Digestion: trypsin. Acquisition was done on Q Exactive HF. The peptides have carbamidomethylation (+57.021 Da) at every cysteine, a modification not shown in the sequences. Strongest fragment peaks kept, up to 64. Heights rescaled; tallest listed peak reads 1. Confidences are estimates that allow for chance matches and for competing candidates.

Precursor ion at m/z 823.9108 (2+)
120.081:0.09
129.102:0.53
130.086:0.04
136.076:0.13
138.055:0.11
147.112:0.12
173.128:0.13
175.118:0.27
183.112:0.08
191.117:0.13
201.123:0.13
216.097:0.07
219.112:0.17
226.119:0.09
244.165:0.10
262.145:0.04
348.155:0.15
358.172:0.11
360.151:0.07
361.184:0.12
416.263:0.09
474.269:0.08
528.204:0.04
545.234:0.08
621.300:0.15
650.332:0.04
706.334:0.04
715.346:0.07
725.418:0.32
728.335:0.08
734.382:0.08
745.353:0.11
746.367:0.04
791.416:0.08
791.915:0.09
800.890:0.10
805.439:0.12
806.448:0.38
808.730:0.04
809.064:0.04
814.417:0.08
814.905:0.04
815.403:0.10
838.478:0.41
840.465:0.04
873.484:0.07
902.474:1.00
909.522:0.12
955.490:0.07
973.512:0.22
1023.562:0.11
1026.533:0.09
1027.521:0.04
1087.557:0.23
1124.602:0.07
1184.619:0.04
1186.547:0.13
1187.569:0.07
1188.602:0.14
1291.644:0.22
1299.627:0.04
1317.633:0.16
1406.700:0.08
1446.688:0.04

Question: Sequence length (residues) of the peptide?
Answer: Residue count: 16.

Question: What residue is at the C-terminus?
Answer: That is arginine (R).

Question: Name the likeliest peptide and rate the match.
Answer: VTSGNTNAPAIM[Oxidation]IGER
ID confidence: 0.99

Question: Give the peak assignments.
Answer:
ion	m/z
y8	902.474
y8-64	838.478
y1	175.118
y10	1087.557
y9	973.512
y5	621.300
y11	1188.602
b2	201.123
a2	173.128
y3	361.184
b8	745.353
y10-64	1023.562
precursor-17(2+)	815.403
precursor-64(2+)	791.915
b11	1026.533
b8-17	728.335
b2-18	183.112
y6	734.382
y4	474.269
y11-64	1124.602
y9-18	955.490
y14-17(2+)	715.346
int TSGN	360.151
precursor-18(2+)	814.905
y14	1446.688

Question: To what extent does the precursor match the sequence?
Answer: Error -1.4 ppm vs. calculated m/z 823.9120.

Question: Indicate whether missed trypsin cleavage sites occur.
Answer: None.

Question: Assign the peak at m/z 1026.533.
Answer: m/z 1026.533, ion b11, the first 11 residues (VTSGNTNAPAI), charge 1+.